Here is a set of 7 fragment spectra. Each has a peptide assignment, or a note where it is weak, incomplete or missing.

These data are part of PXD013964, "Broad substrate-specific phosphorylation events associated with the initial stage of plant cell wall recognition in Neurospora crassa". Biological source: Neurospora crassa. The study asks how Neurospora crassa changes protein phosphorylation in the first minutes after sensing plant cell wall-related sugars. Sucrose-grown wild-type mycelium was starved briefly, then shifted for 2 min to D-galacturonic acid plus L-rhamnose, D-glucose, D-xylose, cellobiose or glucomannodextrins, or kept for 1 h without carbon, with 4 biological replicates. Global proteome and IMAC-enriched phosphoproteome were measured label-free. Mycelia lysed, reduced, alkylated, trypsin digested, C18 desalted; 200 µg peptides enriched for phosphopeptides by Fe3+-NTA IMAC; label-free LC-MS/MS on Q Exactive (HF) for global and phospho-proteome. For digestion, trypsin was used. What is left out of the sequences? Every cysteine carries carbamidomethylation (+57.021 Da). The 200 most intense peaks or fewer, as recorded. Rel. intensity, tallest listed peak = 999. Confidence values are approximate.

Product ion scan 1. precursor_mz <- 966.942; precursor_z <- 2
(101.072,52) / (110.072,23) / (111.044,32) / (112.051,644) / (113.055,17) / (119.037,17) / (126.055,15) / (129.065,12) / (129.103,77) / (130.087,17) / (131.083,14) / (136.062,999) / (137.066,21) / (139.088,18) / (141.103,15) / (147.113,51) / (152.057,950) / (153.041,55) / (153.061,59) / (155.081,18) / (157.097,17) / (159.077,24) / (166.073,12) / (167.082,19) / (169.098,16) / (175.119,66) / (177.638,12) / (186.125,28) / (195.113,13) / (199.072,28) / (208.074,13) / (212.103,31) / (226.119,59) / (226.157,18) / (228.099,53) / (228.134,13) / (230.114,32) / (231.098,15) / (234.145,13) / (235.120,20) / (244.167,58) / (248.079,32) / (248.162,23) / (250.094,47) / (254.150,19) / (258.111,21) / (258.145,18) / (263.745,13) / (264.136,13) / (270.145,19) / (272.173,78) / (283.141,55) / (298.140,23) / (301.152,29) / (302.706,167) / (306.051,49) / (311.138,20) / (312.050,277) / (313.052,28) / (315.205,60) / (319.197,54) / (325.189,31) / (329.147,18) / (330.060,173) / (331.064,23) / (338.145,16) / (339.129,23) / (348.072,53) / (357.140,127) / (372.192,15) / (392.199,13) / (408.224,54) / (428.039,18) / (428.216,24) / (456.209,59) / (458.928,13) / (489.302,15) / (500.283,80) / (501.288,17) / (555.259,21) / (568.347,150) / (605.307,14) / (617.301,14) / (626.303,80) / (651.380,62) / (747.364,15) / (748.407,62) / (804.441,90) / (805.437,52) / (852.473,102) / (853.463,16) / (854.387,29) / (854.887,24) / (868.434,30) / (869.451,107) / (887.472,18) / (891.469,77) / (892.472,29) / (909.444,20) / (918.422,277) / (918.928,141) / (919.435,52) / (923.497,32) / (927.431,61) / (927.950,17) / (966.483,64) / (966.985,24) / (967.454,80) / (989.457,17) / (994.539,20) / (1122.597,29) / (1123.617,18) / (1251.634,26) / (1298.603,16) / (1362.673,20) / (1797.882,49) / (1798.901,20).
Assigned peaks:
mz,ion
101.07,immonium Q
110.07,immonium H
129.10,y1-H2O
130.09,y1-NH3
147.11,y1
228.10,b3-H3PO4
248.16,y2
319.20,y3
357.14,b4-H3PO4
456.21,b5-H3PO4
489.30,y5
852.47,y8
923.50,y9
994.54,y10
1122.60,y12
1251.63,y13
1362.67,y14-NH3
Possible peptides:
1. S[Phospho]ASEVQEGAAAPHEAVATK - 50%
2. SAS[Phospho]EVQEGAAAPHEAVATK - 40%

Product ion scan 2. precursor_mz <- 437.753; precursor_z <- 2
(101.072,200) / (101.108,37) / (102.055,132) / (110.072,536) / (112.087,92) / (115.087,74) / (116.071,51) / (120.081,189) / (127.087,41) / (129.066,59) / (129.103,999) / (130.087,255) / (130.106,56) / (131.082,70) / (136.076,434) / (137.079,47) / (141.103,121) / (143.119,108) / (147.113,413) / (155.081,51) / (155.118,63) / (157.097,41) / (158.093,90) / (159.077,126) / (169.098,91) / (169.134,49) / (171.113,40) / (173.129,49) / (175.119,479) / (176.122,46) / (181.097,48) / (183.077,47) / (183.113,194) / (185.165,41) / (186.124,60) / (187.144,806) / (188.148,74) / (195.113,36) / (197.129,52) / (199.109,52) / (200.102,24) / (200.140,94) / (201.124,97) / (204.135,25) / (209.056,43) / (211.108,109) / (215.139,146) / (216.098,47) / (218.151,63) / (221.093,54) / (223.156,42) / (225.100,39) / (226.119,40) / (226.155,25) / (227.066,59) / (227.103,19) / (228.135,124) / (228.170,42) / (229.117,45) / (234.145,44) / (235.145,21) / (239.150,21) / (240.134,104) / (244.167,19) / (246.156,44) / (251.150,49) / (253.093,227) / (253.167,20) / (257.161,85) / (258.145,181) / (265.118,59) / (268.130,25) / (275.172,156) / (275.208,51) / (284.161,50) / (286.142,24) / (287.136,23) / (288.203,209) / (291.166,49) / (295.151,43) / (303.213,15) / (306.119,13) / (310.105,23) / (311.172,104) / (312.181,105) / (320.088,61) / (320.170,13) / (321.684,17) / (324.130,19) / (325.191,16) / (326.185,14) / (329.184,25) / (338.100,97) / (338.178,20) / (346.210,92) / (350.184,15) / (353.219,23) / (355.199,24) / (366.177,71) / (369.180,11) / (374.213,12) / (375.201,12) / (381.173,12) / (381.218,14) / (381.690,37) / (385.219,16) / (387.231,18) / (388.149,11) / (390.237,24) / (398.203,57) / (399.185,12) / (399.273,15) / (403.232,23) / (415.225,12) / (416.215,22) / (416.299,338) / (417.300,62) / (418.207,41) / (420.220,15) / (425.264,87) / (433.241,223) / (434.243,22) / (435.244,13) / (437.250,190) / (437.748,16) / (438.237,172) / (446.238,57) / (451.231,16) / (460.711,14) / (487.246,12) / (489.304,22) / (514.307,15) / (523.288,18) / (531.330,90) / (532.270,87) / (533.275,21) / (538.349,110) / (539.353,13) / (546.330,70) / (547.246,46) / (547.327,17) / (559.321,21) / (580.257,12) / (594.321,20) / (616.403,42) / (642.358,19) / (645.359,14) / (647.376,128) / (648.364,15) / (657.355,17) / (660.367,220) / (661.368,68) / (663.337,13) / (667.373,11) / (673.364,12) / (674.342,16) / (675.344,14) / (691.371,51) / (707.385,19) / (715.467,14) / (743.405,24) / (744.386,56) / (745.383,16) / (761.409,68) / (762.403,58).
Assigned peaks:
mz,ion
101.07,immonium Q
101.11,immonium K
129.10,y1-H2O
130.09,y1-NH3
130.11,y1-H2O M+1
147.11,y1
200.14,a2
211.11,b2-NH3
228.14,b2
257.16,y2-H2O
258.15,y2-NH3
275.17,y2
311.17,b3-H2O
329.18,b3
346.21,y3
381.22,y7^2
415.23,y4-H2O
416.22,y4-NH3
433.24,y4
434.24,y4 M+1
435.24,y4 M+2
546.33,y5
647.38,y6
743.41,y7-H2O
744.39,y7-NH3
745.38,y7-NH3 M+1
761.41,y7
Possible peptides:
1. LNTLSAQK - 99%
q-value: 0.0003

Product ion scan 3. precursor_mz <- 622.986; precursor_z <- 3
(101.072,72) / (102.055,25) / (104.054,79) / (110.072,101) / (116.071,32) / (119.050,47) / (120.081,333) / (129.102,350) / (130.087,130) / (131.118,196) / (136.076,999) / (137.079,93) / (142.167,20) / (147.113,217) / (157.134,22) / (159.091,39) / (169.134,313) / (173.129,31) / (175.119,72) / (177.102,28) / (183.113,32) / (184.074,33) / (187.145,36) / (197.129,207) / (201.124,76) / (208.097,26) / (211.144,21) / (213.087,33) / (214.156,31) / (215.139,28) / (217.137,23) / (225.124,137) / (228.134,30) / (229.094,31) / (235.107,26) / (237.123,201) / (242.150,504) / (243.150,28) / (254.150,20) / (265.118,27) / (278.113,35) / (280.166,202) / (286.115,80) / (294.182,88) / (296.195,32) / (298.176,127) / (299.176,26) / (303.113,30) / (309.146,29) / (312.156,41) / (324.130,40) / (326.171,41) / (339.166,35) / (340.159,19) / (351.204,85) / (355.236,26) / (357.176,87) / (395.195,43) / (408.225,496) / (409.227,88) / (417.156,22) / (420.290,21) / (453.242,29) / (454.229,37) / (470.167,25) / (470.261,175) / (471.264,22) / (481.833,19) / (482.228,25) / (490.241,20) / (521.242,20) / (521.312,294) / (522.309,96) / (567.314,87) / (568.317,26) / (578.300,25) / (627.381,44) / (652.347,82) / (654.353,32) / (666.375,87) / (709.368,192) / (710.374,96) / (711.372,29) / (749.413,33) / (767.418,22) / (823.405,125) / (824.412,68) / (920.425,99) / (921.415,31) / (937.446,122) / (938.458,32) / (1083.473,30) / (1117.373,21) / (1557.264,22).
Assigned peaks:
mz,ion
101.07,immonium Q
104.05,immonium M
120.08,immonium F
129.10,y1-H2O
130.09,y1-NH3
136.08,immonium Y
137.08,immonium Y M+1
147.11,y1
169.13,int. PV-CO
173.13,int. VT-CO
183.11,int. VT-H2O
197.13,int. PV
201.12,int. VT
213.09,int. DP
214.16,a2
225.12,b2-NH3
228.13,int. IGG
229.09,int. NN
237.12,int. TY-CO
242.15,b2
265.12,int. TY
278.11,int. YN
280.17,int. PVT-H2O
286.12,int. NNG
294.18,y2
298.18,int. PVT
299.18,int. PVT M+1
303.11,int. NGM
312.16,int. DPV
326.17,int. LDP
351.20,y3
355.24,b3
357.18,int. QLD
408.23,y4
409.23,y4 M+1
417.16,int. NNGM
453.24,b4-NH3
454.23,int. QLDP
470.26,b4
471.26,b4 M+1
521.31,y5
567.31,b5
568.32,b5 M+1
652.35,y6
666.38,b6
709.37,y7
710.37,y7 M+1
711.37,y7 M+2
749.41,b7-H2O
767.42,b7
823.41,y8
824.41,y8 M+1
920.43,y9-NH3
937.45,y9
1083.47,y10-NH3
Possible peptides:
1. IQLDPVTYNNGMIGGFK - 99%
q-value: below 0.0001

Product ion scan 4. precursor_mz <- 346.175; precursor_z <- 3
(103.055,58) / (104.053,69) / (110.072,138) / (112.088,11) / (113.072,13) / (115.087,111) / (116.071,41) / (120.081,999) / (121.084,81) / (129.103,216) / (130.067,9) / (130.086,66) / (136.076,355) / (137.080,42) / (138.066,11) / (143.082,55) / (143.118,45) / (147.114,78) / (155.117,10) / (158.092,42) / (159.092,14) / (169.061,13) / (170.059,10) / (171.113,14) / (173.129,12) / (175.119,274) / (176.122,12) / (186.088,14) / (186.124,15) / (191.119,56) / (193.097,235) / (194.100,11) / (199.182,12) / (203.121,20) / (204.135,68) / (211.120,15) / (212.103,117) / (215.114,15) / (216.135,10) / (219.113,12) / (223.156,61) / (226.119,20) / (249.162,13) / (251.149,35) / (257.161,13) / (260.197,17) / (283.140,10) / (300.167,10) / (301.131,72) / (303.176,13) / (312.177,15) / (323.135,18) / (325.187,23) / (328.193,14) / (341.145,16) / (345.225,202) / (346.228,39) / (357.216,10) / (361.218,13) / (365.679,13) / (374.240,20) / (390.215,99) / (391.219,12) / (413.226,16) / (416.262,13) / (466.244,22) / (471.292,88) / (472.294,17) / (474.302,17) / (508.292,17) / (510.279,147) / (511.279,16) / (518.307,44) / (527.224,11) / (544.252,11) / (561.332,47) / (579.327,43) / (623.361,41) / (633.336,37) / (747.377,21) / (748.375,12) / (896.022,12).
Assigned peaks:
mz,ion
120.08,immonium F
121.08,immonium F M+1
129.10,y1-H2O
130.09,y1-NH3
147.11,y1
159.09,immonium W
186.12,y2-H2O
191.12,a2
204.14,y2
219.11,b2
251.15,y4-NH3^2
365.68,y6-NH3^2
390.22,y3
391.22,y3 M+1
518.31,y4
544.25,int. NDKW
633.34,y5
747.38,y6
748.38,y6 M+1
Possible peptides:
1. FAANDKWGK - 90%
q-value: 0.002

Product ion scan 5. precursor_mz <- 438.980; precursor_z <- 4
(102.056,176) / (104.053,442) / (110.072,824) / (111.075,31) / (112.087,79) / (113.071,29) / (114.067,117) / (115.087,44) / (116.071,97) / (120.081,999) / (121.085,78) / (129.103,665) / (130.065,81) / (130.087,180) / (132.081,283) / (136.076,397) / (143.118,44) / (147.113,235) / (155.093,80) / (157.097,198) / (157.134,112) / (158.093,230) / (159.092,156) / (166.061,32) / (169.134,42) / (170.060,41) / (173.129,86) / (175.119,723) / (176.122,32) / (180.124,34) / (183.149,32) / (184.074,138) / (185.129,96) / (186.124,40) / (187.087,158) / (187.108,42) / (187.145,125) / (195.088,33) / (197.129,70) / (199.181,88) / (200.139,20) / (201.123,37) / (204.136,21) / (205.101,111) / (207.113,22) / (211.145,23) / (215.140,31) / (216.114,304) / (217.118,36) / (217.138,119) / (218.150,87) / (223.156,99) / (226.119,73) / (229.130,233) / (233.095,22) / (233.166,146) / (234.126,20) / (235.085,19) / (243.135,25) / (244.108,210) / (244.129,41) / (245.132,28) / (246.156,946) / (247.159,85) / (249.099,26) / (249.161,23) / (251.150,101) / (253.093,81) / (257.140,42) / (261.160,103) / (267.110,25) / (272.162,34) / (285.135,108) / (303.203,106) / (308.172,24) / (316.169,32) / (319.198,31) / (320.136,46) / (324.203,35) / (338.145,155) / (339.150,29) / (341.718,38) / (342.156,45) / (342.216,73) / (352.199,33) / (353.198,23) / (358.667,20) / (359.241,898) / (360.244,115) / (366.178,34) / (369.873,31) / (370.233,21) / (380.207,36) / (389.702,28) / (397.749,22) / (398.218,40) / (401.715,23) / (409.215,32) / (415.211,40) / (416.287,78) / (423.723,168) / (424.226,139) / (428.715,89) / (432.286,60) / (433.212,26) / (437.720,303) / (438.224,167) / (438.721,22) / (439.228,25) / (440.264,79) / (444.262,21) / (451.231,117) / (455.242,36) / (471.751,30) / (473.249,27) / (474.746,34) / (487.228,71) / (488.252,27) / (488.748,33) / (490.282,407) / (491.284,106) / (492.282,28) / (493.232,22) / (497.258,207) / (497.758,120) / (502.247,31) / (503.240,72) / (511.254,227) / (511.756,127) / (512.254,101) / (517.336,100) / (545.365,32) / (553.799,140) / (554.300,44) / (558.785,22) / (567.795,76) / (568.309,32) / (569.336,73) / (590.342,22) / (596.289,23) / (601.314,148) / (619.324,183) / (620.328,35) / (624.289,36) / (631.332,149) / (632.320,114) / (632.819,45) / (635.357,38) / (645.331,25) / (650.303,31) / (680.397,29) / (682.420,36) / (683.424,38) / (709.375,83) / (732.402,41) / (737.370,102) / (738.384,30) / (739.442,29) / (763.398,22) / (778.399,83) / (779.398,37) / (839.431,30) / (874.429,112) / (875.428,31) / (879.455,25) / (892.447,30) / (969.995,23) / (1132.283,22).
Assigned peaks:
mz,ion
102.06,immonium E
104.05,immonium M
110.07,immonium H
111.08,immonium H M+1
112.09,immonium R-NH3
120.08,immonium F
121.09,immonium F M+1
157.13,int. LA-CO
158.09,y1-NH3
159.09,immonium W
175.12,y1
176.12,y1 M+1
180.12,y3^2
185.13,int. LA
215.14,int. LE-CO
216.11,a2
217.12,a2 M+1
217.14,int. ML-CO
223.16,int. HI-CO
229.13,y2-NH3
233.17,int. FL-CO
243.14,int. LE
244.11,b2
244.13,int. KD
245.13,int. ML
246.16,y2
247.16,y2 M+1
251.15,int. HI
253.09,int. DH
257.14,int. HF-CO
261.16,int. FL
285.14,int. HF
316.17,int. MLA
342.22,y3-NH3
359.24,y3
360.24,y3 M+1
366.18,int. DHI
398.22,int. IHF
428.72,b7-H2O^2
473.25,y4-NH3
487.23,b4
490.28,y4
491.28,y4 M+1
502.25,b8-H2O^2
503.24,int. DHIH
511.25,b8^2
511.76,b8^2 M+1
512.25,b8^2 M+2
558.79,b9-H2O^2
567.80,b9^2
601.31,y5-H2O
619.32,y5
620.33,y5 M+1
624.29,b5
632.32,b10^2
632.82,b10^2 M+1
709.38,a6
732.40,y6
737.37,b6
839.43,y13-H2O^2
874.43,b7
875.43,b7 M+1
Possible peptides:
1. GWKDHIHFLEMLAR - 99%
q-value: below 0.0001

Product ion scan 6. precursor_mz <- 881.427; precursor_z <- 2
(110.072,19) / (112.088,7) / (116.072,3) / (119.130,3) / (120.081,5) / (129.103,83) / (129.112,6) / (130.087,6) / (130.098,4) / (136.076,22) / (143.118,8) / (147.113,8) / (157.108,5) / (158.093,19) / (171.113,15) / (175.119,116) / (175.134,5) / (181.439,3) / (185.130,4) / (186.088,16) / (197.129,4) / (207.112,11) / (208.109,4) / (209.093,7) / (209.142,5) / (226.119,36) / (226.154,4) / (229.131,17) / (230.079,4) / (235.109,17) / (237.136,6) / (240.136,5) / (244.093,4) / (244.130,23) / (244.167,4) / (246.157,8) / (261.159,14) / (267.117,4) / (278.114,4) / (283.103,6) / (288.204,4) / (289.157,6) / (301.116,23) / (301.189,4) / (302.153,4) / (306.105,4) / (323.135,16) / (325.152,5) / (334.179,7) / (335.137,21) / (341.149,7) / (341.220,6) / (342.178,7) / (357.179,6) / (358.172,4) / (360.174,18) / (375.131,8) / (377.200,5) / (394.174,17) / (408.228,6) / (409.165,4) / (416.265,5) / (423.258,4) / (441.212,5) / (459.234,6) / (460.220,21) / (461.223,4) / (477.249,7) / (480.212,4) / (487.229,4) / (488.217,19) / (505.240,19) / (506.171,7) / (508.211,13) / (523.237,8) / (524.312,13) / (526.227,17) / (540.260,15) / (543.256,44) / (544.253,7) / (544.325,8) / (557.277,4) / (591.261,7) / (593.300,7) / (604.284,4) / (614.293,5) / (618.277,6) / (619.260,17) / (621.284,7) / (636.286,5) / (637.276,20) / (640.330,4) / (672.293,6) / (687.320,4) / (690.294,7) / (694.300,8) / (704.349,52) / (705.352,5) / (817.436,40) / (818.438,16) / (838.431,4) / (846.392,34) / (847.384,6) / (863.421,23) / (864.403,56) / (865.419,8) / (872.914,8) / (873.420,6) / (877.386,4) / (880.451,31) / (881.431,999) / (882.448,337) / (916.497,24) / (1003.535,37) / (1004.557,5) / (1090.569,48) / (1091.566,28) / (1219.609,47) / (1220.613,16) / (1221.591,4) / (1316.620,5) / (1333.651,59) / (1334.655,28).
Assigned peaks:
mz,ion
112.09,immonium R-NH3
129.11,immonium R
157.11,y1-H2O
158.09,a2
175.12,y1
186.09,b2
283.10,b3-H2O
288.20,y2
301.12,b3
358.17,int. NDK
416.27,y3
460.22,int. SVIC
461.22,int. SVIC M+1
526.23,b5-NH3
543.26,b5
544.33,y4
672.29,b6
687.32,y5-NH3
704.35,y5
705.35,y5 M+1
817.44,y6
818.44,y6 M+1
872.91,precursor-NH3^2
873.42,precursor-NH3^2 M+1
881.43,precursor^2
916.50,y7
1003.54,y8
1090.57,y9
1091.57,y9 M+1
1219.61,y10
1220.61,y10 M+1
1316.62,y11-NH3
1333.65,y11
1334.66,y11 M+1
Possible peptides:
1. ANDKNESSVICQQLR - 99%
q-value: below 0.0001

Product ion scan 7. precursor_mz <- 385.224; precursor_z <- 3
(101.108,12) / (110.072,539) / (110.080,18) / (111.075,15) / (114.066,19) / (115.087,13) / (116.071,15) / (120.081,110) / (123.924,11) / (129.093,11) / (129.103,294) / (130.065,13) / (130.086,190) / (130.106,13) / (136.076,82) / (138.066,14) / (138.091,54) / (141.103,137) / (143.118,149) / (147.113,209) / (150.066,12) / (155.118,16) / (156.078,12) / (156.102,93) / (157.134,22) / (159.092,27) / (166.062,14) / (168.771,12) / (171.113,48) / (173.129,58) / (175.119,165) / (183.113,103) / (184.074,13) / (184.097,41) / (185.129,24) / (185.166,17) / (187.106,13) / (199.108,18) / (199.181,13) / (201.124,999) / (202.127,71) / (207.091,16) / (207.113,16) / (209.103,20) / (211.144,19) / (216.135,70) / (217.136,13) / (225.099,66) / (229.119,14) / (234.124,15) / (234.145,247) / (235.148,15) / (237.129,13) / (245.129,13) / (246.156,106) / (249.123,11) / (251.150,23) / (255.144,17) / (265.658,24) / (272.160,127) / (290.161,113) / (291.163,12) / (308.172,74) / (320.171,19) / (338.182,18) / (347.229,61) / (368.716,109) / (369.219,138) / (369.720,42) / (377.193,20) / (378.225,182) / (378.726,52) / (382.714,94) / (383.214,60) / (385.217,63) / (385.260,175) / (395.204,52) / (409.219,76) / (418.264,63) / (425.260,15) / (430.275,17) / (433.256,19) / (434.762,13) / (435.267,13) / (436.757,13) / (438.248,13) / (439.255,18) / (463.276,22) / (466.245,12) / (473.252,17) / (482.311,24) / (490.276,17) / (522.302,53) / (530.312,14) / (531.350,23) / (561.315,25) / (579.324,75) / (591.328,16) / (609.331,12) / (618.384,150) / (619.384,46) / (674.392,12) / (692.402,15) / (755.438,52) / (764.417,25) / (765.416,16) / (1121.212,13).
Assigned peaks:
mz,ion
101.11,immonium K
110.07,immonium H
111.08,immonium H M+1
129.10,y1-H2O
130.09,y1-NH3
130.11,y1-H2O M+1
143.12,int. LG-CO
147.11,y1
157.13,int. LA-CO
171.11,int. LG
185.13,int. LA
201.12,a2
202.13,a2 M+1
216.14,y2-H2O
217.14,y2-H2O M+1
225.10,int. HS
229.12,b2
234.15,y2
235.15,y2 M+1
251.15,int. LH
272.16,int. SLA
308.17,int. GLH
320.17,int. LHS-H2O
338.18,int. LHS
347.23,y3
369.22,y7-H2O^2
369.72,y7-H2O^2 M+1
378.23,y7^2
378.73,y7^2 M+1
395.20,int. GLHS
409.22,int. HSLA
418.26,y4
434.76,y8^2
435.27,y8^2 M+1
463.28,y9^2
531.35,y5
618.38,y6
619.38,y6 M+1
755.44,y7
Possible peptides:
1. DLGLHSLALSK - 99%
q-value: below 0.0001